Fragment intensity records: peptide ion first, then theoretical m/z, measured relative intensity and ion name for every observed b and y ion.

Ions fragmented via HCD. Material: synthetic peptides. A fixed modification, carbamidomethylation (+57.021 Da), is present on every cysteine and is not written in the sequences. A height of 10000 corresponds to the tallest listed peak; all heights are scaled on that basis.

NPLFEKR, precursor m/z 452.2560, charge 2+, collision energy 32
<pre>
1. add_peak(175.12, 2800) y1+
2. add_peak(212.10, 900) b2+
3. add_peak(303.21, 3000) y2+
4. add_peak(325.19, 1100) b3+
5. add_peak(346.71, 800) y5++
6. add_peak(395.23, 5801) y6++
7. add_peak(432.26, 1700) y3+
8. add_peak(579.32, 10000) y4+
9. add_peak(692.41, 4900) y5+
10. add_peak(789.46, 2100) y6+
</pre>

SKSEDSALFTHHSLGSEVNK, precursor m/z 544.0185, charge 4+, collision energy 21
<pre>
1. add_peak(490.26, 2000) y13+++
2. add_peak(604.80, 3999) y11++
3. add_peak(653.31, 6001) y18+++
4. add_peak(678.34, 10000) y12++
5. add_peak(705.30, 3999) b7+
6. add_peak(734.88, 3999) y13++
</pre>

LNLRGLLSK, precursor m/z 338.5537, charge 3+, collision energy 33
<pre>
1. add_peak(147.11, 7798) y1+
2. add_peak(228.13, 1400) b2+
3. add_peak(234.14, 10000) y2+
4. add_peak(347.23, 1600) y3+
5. add_peak(393.76, 1600) y7++
6. add_peak(450.78, 3000) y8++
7. add_peak(497.32, 200) b4+
8. add_peak(517.33, 800) y5+
9. add_peak(554.34, 9199) b5+
10. add_peak(667.42, 6401) b6+
11. add_peak(673.44, 600) y6+
12. add_peak(786.52, 300) y7+
</pre>

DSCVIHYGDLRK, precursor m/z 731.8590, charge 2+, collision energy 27
<pre>
1. add_peak(147.11, 200) y1+
2. add_peak(203.07, 200) b2+
3. add_peak(303.21, 400) y2+
4. add_peak(363.10, 3701) b3+
5. add_peak(416.30, 10000) y3+
6. add_peak(444.74, 1600) y7++
7. add_peak(462.17, 4099) b4+
8. add_peak(501.28, 1200) y8++
9. add_peak(531.32, 300) y4+
10. add_peak(550.81, 900) y9++
11. add_peak(575.25, 1400) b5+
12. add_peak(588.35, 2900) y5+
13. add_peak(630.83, 1600) y10++
14. add_peak(658.81, 1801) b11++
15. add_peak(674.35, 4299) y11++
16. add_peak(712.31, 3201) b6+
17. add_peak(751.41, 5000) y6+
18. add_peak(875.37, 1600) b7+
19. add_peak(888.47, 8301) y7+
20. add_peak(932.39, 500) b8+
21. add_peak(1001.55, 3999) y8+
22. add_peak(1047.42, 5098) b9+
23. add_peak(1100.62, 800) y9+
24. add_peak(1160.50, 100) b10+
25. add_peak(1260.65, 200) y10+
</pre>